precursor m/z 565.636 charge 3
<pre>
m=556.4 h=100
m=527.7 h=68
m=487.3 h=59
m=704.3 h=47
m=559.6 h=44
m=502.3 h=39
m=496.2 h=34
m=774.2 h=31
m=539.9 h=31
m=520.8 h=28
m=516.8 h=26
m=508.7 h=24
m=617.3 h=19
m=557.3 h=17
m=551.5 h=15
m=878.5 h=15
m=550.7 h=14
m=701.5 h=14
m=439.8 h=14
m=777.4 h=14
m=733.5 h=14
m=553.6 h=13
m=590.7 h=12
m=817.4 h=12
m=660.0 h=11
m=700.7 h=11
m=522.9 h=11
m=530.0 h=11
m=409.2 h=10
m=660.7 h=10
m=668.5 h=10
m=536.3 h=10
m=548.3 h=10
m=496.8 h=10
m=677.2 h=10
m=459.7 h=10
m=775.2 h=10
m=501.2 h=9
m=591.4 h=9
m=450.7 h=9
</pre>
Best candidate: [TMT6plex]-VYVWTLSDPETR, probability 0.99
Mods: a TMT 6/10/11-plex tag on the N-terminus; Monoisotopic mass: 1693.8878 Da; Intensity explained: 41%; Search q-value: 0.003; Protein: WD repeat-containing protein 1 (WDR1, O75083); Position in protein: 556-567; Protein's organism: Homo sapiens; Order not shown by the fragments: V1-V3, P9-R12
What each peak is:
502.3 → y4
617.3 → y5
704.3 → y6
817.4 → y7
409.2 → y7 2+
459.7 → y8 2+
591.4 → b3
777.4 → b4
878.5 → b5
496.2 → b6 2+
539.9 → b7 2+
487.3 → b6-H2O 2+
701.5 → b10-H2O 2+
559.6 → precursor-H2O 3+

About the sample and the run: Sample organism: Homo sapiens. Sample conditions: fraction: 18. Proteins were proteolysed with trypsin. Acquisition details: instrument Orbitrap Fusion Lumos, fragmentation CID. Fragment tolerance: 0.5 m/z.